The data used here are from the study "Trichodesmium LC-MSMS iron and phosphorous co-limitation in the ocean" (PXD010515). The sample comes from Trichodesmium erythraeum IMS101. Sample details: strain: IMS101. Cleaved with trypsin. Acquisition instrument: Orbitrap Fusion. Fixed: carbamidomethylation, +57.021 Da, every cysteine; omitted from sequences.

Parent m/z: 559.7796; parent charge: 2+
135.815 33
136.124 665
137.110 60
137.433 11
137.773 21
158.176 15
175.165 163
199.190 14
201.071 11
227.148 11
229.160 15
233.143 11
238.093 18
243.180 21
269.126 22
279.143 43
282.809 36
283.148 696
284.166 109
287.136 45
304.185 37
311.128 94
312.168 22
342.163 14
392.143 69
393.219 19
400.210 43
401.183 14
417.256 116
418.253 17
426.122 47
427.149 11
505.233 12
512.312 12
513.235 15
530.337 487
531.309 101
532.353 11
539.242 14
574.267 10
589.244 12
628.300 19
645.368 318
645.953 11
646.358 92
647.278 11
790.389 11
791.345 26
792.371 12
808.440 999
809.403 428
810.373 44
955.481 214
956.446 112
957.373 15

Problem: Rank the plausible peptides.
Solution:
1) YFYDIIER: 99%

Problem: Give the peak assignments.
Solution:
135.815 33 ?
136.124 665 ?
137.110 60 ?
137.433 11 ?
137.773 21 ?
158.176 15 ?
175.165 163 ?
199.190 14 ?
201.071 11 ?
227.148 11 ?
229.160 15 ?
233.143 11 ?
238.093 18 ?
243.180 21 ?
269.126 22 ?
279.143 43 ?
282.809 36 ?
283.148 696 a2
284.166 109 ?
287.136 45 y2-17
304.185 37 ?
311.128 94 ?
312.168 22 ?
342.163 14 ?
392.143 69 ?
393.219 19 ?
400.210 43 y3-17
401.183 14 ?
417.256 116 y3
418.253 17 y3 isotope
426.122 47 ?
427.149 11 ?
505.233 12 ?
512.312 12 y4-18
513.235 15 ?
530.337 487 y4
531.309 101 ?
532.353 11 ?
539.242 14 ?
574.267 10 ?
589.244 12 b4
628.300 19 ?
645.368 318 y5
645.953 11 ?
646.358 92 ?
647.278 11 ?
790.389 11 y6-18
791.345 26 ?
792.371 12 ?
808.440 999 y6
809.403 428 ?
810.373 44 ?
955.481 214 y7
956.446 112 ?
957.373 15 ?

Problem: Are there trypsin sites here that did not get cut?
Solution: Missed sites: 0.